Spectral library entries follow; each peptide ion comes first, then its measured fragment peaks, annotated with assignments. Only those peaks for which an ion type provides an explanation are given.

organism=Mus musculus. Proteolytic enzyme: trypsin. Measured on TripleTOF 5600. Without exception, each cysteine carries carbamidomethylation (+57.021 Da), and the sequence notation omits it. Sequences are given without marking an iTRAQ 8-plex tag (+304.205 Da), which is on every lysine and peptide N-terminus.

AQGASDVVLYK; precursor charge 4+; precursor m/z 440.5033
```text
1) 451.315 | 1000 <y1>
2) 834.429 | 527 <b6>
3) 376.248 | 485 <b1>
4) 136.075 | 332 <imm Y>
5) 561.330 | 282 <b3>
6) 305.211 | 271 <intact tag>
7) 614.377 | 180 <y2>
8) 504.308 | 115 <b2>
9) 933.487 | 96 <b7>
10) 727.477 | 93 <y3>
11) 817.404 | 79 <b6-NH3>
```
Reliability: 0.90

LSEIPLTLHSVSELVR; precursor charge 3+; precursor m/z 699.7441
```text
1) 634.369 | 1000 <b3>
2) 789.447 | 757 <y7>
3) 747.456 | 663 <b4>
4) 926.508 | 567 <y8>
5) 110.071 | 326 <imm H>
6) 1140.651 | 269 <y10>
7) 702.410 | 241 <y6>
8) 312.194 | 222 <internal PLT>
9) 418.290 | 204 <b1>
10) 211.145 | 197 <internal IP>
11) 175.122 | 185 <y1>
12) 1350.779 | 151 <y12>
13) 1253.722 | 141 <y11>
14) 603.340 | 140 <y5>
15) 487.316 | 123 <b2-H2O>
16) 217.084 | 111 <internal SE>
17) 463.758 | 111 <y8++>
18) 908.480 | 104 <y8-H2O>
19) 957.595 | 104 <b6>
20) 183.149 | 102 <internal IP-CO>
21) 1021.583 | 95 <y9-H2O>
22) 1171.709 | 95 <b8>
23) 251.150 | 86 <internal LH>
24) 1153.702 | 79 <b8-H2O>
25) 390.302 | 78 <a1>
26) 243.135 | 77 <internal EI>
27) 729.443 | 77 <b4-H2O>
28) 387.271 | 74 <y3>
29) 505.321 | 74 <b2>
30) 330.166 | 67 <internal SEI>
31) 370.238 | 65 <y3-NH3>
```
Reliability: 0.99

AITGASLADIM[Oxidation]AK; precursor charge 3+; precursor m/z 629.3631
```text
1) 451.319 | 1000 <y1>
2) 376.249 | 436 <b1>
3) 787.468 | 345 <b6-H2O>
4) 305.214 | 327 <intact tag>
5) 522.354 | 325 <y2>
6) 647.402 | 285 <b4>
7) 489.332 | 283 <b2>
8) 104.054 | 270 <imm M>
9) 590.383 | 195 <b3>
10) 805.482 | 159 <b6>
11) 718.441 | 154 <b5>
12) 1104.630 | 148 <b9>
```
Reliability: 0.99